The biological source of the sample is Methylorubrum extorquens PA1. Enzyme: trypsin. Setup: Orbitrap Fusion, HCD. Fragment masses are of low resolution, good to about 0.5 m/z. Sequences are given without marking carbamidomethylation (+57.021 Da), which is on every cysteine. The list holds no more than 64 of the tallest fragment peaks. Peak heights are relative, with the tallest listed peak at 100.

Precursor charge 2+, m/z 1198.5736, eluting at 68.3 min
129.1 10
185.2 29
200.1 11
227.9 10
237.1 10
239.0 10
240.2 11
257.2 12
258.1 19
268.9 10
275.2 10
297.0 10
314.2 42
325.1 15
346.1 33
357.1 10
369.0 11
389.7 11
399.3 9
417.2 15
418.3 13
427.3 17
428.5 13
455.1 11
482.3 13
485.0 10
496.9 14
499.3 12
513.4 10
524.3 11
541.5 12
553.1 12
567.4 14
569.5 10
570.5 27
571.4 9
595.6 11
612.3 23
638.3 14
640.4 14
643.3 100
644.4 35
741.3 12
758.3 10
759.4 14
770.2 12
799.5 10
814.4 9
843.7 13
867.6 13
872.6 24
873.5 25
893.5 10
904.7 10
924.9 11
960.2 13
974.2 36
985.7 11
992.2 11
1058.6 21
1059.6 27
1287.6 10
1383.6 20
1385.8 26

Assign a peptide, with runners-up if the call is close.
* LAELNAASENPDLWNDPEAAQK, very high, 99%

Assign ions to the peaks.
129.1 = y1-H2O, 185.2 = b2, 257.2 = y2-H2O, 258.1 = y2-NH3, 275.2 = y2, 314.2 = b3, 346.1 = y3, 399.3 = a4 or y4-H2O, 417.2 = y4, 427.3 = b4, 513.4 = a5, 524.3 = b5-NH3, 541.5 = b5, 612.3 = b6, 643.3 = y6, 644.4 = y6 iso1, 741.3 = y7-NH3, 758.3 = y7, 770.2 = b8, 872.6 = y8, 985.7 = y18++ or a10, 1058.6 = y9, 1383.6 = y12

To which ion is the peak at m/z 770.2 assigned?
m/z 770.2 represents b8, namely the first 8 residues (LAELNAAS), charge 1+.

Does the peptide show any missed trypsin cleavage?
The peptide contains none.

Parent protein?
Peptide chain release factor 2 (prfB, A0AAX3W9U9), residues 32 to 53.

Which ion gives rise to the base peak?
The ion y6 accounts for m/z 643.3: the last 6 residues (PEAAQK), charge 1+.